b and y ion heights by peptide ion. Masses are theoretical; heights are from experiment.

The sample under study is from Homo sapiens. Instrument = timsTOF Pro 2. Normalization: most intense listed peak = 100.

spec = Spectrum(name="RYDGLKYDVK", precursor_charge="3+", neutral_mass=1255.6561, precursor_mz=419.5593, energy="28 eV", Mz=[246.181, 320.172, 361.208, 435.199, 448.735, 469.253, 492.220, 506.248, 524.271, 605.304, 652.366, 733.399, 1011.489], relInt=[49, 9, 95, 100, 20, 52, 73, 36, 46, 46, 82, 60, 42], label=["y2", "b2", "y3", "b3", "b7 2+", "y8 2+", "b4", "b8 2+", "y4", "b5", "y5", "b6", "b8"])

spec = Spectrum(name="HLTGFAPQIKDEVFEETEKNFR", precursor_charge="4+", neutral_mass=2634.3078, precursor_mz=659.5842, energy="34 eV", Mz=[251.150, 322.187, 352.198, 409.219, 436.230, 462.233, 526.754, 556.288, 564.325, 600.288, 604.825, 627.325, 693.368, 718.880, 724.378, 771.857, 792.414, 794.416, 835.905, 852.436, 856.936, 892.447, 923.458, 965.520, 1005.002, 1040.521, 1052.501, 1199.569, 1298.638], relInt=[41, 48, 10, 32, 50, 54, 66, 9, 59, 31, 19, 100, 38, 40, 10, 21, 33, 21, 32, 59, 54, 22, 41, 9, 45, 18, 9, 10, 27], label=["b2", "y2", "b3", "b4", "y3", "y7 2+", "y8 2+", "b5", "y4", "y9 2+", "b11 2+", "b6", "y5", "b13 2+", "b7", "y12 2+", "b14 2+", "y6", "y13 2+", "b8", "b15 2+", "y14 2+", "y7", "b9", "y16 2+", "y17 2+", "y8", "y9", "y10"])

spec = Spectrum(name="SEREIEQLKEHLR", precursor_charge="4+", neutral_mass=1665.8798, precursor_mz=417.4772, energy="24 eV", Mz=[288.203, 341.703, 398.245, 425.262, 493.251, 502.226, 526.796, 554.305, 615.310, 682.399, 744.352, 923.542], relInt=[55, 52, 41, 26, 83, 16, 48, 91, 100, 54, 26, 73], label=["y2", "y5 2+", "y6 2+", "y3", "b8 2+", "b4", "y8 2+", "y4", "b5", "y5", "b6", "y7"])

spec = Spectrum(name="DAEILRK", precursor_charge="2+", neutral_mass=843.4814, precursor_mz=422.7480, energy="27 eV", Mz=[187.071, 303.214, 316.114, 416.298, 429.198, 529.382, 658.425, 698.383, 729.462], relInt=[16, 11, 25, 41, 21, 100, 46, 12, 7], label=["b2", "y2", "b3", "y3", "b4", "y4", "y5", "b6", "y6"])

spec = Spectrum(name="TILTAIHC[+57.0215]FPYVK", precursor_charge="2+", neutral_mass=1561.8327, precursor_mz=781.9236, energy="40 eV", Mz=[246.181, 328.223, 429.271, 500.308, 506.297, 613.392, 653.366, 750.451, 813.396, 910.482, 950.455, 1057.550, 1063.539, 1134.576, 1154.603, 1235.624, 1348.708], relInt=[49, 33, 12, 100, 82, 33, 11, 42, 24, 62, 80, 27, 52, 68, 22, 12, 58], label=["y2", "b3", "b4", "b5", "y4", "b6", "y5", "b7", "y6", "b8", "y7", "b9", "y8", "y9", "b10", "y10", "y11"])

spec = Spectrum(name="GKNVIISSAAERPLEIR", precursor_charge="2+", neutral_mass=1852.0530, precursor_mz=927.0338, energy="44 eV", Mz=[288.203, 417.246, 512.319, 625.403, 627.382, 712.435, 783.484, 941.541, 1226.685, 1454.833, 1565.865, 1678.949], relInt=[40, 46, 82, 89, 49, 19, 100, 21, 19, 44, 23, 21], label=["y2", "y3", "b5", "b6", "y5", "b7", "y6", "b10", "b12", "y13", "b15", "b16"])

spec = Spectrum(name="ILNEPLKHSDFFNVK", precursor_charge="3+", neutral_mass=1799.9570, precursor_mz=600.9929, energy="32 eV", Mz=[470.261, 473.279, 497.243, 561.291, 666.359, 721.377, 778.399, 787.902, 844.444, 856.420, 993.479, 1121.574], relInt=[73, 17, 15, 56, 85, 15, 91, 100, 83, 61, 42, 36], label=["b4", "b8 2+", "y8 2+", "y9 2+", "y11 2+", "b12 2+", "b13 2+", "y13 2+", "y14 2+", "y7", "y8", "y9"])

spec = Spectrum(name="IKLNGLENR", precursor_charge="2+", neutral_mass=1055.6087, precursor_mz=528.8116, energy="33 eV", Mz=[242.186, 289.162, 355.270, 418.204, 526.335, 531.289, 588.310, 702.353, 815.437, 943.532], relInt=[27, 30, 30, 13, 19, 24, 70, 100, 90, 9], label=["b2", "y2", "b3", "y3", "b5", "y4", "y5", "y6", "y7", "y8"])